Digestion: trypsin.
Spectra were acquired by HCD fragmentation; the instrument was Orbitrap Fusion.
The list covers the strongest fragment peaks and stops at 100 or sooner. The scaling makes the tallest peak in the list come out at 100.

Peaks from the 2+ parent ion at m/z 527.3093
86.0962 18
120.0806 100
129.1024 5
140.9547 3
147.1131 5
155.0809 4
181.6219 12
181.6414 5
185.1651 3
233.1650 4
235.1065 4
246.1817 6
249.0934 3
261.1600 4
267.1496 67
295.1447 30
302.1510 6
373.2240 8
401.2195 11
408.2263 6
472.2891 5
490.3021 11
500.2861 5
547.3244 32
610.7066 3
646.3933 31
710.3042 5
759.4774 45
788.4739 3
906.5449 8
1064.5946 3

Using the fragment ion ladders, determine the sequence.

Precursor (2+) at m/z 527.3093: neutral mass 1052.604 Da.

y ladder, read from the C-terminal end, beginning with water plus a proton (19.018):
y1 147.1131: +128.0953 = K
y2 246.1817: +99.0686 = V
y4 490.3021: +244.1204 = a gap that could be F + P, or L/I + M
y5 547.3244: +57.0223 = G
y6 646.3933: +99.0689 = V
y7 759.4774: +113.0841 = L/I
y8 906.5449: +147.0675 = F
Subtract the last y ion from the whole peptide (MH+): 147.07 = F

b series, N-terminal end first, starting from the mass of a proton (1.007):
b2 295.1447: +294.1374 = perhaps F + F
b3 408.2263: +113.0816 = L/I

Together the steps give FFLVG<gap 244.1204>VK, with each open stretch written as its mass. Read L as L or I.

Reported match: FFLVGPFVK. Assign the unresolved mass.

Gap 244.1204 -> PF (244.121)
Its calculated mass is 1052.606 Da, and the precursor gives 1052.604.

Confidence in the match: 99%
Peak identities: y1+ +K (147.1131), y2+ +V (246.1817), y4+ +PF (490.3021), y5+ +G (547.3244), y6+ +V (646.3933), y7+ +L (759.4774), y8+ +F (906.5449), b2+ +FF (295.1447), b3+ +L (408.2263), y1-H2O+ (129.1024), y4-H2O+ (472.2891), a2+ (267.1496), int. GP (155.0809), int. FL-CO (233.1650), int. FL (261.1600), int. GPF (302.1510), int. VGPF (401.2195), Imm-L/I (86.0962), Imm-F (120.0806)